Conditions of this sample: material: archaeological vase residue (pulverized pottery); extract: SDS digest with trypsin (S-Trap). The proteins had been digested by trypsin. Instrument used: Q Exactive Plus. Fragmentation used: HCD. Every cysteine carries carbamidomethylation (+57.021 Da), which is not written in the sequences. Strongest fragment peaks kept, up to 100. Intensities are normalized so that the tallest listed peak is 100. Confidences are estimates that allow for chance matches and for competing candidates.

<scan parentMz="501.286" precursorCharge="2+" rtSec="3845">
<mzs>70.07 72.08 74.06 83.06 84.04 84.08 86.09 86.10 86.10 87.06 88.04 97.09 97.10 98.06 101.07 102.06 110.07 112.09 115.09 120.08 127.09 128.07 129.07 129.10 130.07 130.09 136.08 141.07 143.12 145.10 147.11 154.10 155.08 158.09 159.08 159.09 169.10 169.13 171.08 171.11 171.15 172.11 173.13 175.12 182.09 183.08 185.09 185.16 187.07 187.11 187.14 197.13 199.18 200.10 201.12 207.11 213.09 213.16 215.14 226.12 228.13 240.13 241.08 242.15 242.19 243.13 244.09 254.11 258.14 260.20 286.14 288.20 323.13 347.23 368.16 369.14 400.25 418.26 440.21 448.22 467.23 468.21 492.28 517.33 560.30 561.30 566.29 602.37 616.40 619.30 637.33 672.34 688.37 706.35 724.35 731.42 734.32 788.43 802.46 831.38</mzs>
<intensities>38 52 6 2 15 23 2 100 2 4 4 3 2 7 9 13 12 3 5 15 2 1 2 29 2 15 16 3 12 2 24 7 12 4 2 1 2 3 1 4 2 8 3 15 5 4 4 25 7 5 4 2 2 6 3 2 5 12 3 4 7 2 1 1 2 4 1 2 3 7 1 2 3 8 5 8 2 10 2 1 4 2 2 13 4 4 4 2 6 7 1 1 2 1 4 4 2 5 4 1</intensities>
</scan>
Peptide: QAADVVASLK (confident, 99%)
PTMs: none; Share of listed intensity explained: 58%; Neutral mass: 1000.557 Da; Residues whose order the peaks leave open: Q1-A2
Annotation: [(72.08, "immonium V"), (84.04, "immonium Q-NH3"), (84.08, "immonium K-NH3"), (86.10, "immonium L/I"), (88.04, "immonium D"), (101.07, "a1"), (129.10, "y1-H2O"), (130.09, "y1-NH3"), (141.07, "AS-H2O internal"), (143.12, "VA-CO internal"), (147.11, "y1"), (159.08, "AS internal"), (171.11, "VA internal"), (172.11, "a2"), (173.13, "SL-CO internal"), (182.09, "b2-H2O"), (183.08, "b2-NH3"), (187.07, "AD internal"), (200.10, "b2"), (201.12, "SL internal"), (240.13, "VAS-H2O internal"), (242.19, "y2-H2O"), (254.11, "b3-NH3"), (258.14, "VAS internal"), (260.20, "y2"), (286.14, "ADV internal"), (347.23, "y3"), (368.16, "b4-H2O"), (369.14, "b4-NH3"), (400.25, "y4-H2O"), (418.26, "y4"), (467.23, "b5-H2O"), (468.21, "b5-NH3"), (492.28, "prec-H2O^2"), (517.33, "y5"), (566.29, "b6-H2O"), (616.40, "y6"), (637.33, "b7-H2O"), (731.42, "y7"), (802.46, "y8")]